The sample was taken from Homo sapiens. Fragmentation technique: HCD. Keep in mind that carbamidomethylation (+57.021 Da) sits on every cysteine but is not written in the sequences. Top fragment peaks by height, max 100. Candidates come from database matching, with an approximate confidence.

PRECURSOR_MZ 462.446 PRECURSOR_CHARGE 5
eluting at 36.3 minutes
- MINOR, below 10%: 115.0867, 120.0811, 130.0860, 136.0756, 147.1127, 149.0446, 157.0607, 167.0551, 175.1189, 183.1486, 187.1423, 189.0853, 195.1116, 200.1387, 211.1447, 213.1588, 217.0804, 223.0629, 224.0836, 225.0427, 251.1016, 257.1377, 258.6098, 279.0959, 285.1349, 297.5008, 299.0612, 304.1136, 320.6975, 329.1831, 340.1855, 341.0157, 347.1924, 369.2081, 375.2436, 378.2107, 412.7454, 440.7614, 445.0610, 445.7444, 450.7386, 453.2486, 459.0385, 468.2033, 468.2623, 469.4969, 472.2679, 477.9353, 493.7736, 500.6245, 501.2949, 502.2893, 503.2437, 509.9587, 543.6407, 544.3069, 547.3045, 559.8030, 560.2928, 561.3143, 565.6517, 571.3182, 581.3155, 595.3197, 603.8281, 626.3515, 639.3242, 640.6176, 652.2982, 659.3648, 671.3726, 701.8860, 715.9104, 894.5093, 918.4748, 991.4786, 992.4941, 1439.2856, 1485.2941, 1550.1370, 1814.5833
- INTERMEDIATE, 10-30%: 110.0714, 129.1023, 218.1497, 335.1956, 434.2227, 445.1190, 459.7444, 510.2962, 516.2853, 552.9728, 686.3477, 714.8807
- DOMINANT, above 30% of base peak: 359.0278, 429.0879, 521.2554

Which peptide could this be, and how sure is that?
[+42.0106]-EIKVKDYISAKPLEMSSEAK (almost certain, 99%)

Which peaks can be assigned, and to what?
129.10 y1-H2O
130.09 y1-NH3
136.08 Y immonium
147.11 y1
200.14 y2-H2O
218.15 y2
304.11 SSE internal
329.18 y3-H2O
340.19 PLE internal
347.19 y3
369.21 b6-H2O²⁺
434.22 y4
450.74 b7-H2O²⁺
459.04 precursor-NH3⁵⁺
459.74 b7²⁺
472.27 b12³⁺
503.24 y5-H2O
509.96 b13³⁺
510.30 b13³⁺ iso1
516.29 b8²⁺
521.26 y5
552.97 b14³⁺
559.80 b9²⁺
560.29 y10²⁺
595.32 b10²⁺
639.32 y12²⁺
652.30 y6
659.36 b11²⁺
918.47 b7
991.48 y9